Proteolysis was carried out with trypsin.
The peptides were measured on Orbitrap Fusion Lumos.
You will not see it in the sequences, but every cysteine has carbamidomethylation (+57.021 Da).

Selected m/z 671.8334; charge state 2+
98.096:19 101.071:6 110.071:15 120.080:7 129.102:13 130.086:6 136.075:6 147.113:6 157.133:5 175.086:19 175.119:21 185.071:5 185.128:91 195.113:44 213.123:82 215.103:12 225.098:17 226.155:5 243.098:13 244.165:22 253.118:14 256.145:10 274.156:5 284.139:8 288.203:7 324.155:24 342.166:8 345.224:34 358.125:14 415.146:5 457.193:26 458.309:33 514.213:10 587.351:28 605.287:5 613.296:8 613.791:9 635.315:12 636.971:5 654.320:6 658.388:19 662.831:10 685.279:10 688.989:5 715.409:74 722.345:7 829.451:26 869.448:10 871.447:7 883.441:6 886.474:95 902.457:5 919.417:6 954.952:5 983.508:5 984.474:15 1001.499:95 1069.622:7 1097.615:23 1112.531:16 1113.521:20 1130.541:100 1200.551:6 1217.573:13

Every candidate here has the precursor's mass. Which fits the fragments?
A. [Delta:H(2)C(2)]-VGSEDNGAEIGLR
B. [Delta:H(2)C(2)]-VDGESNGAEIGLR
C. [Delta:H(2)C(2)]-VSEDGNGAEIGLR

Candidate C, [Delta:H(2)C(2)]-VSEDGNGAEIGLR.

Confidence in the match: high, 90%
Matched peaks: a1 (98.096); y1 (175.119); a2 (185.128); b2-H2O (195.113); b2 (213.123); y2 (288.203); b3-H2O (324.155); b3 (342.166); y3 (345.224); b4 (457.193); y4 (458.309); b5 (514.213); y5 (587.351); y6 (658.388); p-H2O++ (662.831); b7 (685.279); y7 (715.409); y8 (829.451); y9-NH3 (869.448); y9 (886.474); y10-NH3 (984.474); y10 (1001.499); y11-H2O (1112.531); y11-NH3 (1113.521); y11 (1130.541); y12-NH3 (1200.551); y12 (1217.573)